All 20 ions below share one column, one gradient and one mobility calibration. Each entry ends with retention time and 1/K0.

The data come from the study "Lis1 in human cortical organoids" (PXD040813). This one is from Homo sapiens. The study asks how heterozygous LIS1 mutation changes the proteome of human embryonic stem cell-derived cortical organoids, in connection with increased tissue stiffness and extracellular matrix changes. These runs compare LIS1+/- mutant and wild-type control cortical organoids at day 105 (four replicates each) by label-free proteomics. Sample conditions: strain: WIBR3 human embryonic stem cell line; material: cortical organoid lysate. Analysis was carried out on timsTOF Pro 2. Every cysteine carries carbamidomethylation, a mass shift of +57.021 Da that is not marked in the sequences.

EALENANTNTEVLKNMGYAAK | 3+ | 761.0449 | 45.3 min | 0.964
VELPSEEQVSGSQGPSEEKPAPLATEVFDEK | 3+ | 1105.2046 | 58.1 min | 1.041
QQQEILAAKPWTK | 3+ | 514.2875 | 34.0 min | 0.821
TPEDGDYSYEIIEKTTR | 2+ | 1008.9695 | 45.3 min | 1.120
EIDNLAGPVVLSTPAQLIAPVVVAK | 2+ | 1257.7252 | 92.8 min | 1.301
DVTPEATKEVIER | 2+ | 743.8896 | 30.4 min | 0.978
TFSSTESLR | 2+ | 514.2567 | 18.9 min | 0.810
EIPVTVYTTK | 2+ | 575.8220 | 37.8 min | 0.863
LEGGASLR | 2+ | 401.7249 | 11.3 min | 0.728
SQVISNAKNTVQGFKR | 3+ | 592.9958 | 24.9 min | 0.862
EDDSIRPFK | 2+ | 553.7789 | 19.9 min | 0.837
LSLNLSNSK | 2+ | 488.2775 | 40.4 min | 0.802
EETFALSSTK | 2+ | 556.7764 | 27.3 min | 0.854
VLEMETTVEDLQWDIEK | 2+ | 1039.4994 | 75.5 min | 1.134
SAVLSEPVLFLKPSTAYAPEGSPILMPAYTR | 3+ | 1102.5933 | 84.5 min | 1.036
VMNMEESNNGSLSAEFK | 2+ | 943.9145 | 45.5 min | 1.084
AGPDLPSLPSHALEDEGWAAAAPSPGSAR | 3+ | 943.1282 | 63.9 min | 0.956
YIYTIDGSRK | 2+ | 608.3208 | 21.4 min | 0.923
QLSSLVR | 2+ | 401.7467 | 20.6 min | 0.736
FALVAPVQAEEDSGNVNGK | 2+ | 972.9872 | 52.4 min | 1.102